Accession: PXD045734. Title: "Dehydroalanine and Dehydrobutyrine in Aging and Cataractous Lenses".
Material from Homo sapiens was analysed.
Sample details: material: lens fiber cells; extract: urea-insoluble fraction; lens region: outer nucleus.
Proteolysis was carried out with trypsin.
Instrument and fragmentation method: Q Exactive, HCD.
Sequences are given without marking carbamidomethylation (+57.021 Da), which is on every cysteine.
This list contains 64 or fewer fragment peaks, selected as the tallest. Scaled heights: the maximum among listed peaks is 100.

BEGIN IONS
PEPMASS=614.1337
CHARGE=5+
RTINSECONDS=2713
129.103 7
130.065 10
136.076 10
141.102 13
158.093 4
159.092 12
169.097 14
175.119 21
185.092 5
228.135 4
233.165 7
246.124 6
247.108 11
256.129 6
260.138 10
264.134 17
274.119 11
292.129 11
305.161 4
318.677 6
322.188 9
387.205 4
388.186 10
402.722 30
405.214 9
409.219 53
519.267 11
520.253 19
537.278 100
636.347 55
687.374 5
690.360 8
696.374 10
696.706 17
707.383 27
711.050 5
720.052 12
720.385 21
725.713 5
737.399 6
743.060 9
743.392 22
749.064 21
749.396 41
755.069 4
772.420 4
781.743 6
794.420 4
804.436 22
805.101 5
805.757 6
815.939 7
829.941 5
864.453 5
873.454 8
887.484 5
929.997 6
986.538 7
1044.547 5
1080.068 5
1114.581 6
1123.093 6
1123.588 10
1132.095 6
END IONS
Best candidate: QYLLDKKEYRKPIDWGAASPAVQSFR
Posterior probability: 0.90
Theoretical neutral mass: 3065.6087 Da; Precursor mass error: +7.6 ppm; Share of listed intensity explained: 67%; Taxon: Homo sapiens; Observed mass: 3065.632 Da; Stretches of unproven order: Q1-Y2, L4-S19
Assigned peaks:
136.076 → Y immonium
141.102 → internal PA-CO
158.093 → y1-NH3
159.092 → W immonium
169.097 → internal PA
175.119 → y1
185.092 → internal SP
228.135 → internal VQ
256.129 → internal ASP
260.138 → y4-H2O++
264.134 → a2
274.119 → b2-H2O
292.129 → b2
305.161 → y2-NH3
318.677 → y5++
322.188 → y2
387.205 → b3-H2O
388.186 → b3-NH3
402.722 → y7++
405.214 → b3
409.219 → y3
519.267 → y4-H2O
520.253 → y4-NH3
537.278 → y4
636.347 → y5
690.360 → y6-NH3
707.383 → y6
755.069 → b19+++
804.436 → y7
873.454 → y8-H2O
887.484 → b14-NH3++
1044.547 → b17-NH3++
1080.068 → b18-NH3++
1123.093 → b19-H2O++
1123.588 → b19-NH3++
1132.095 → b19++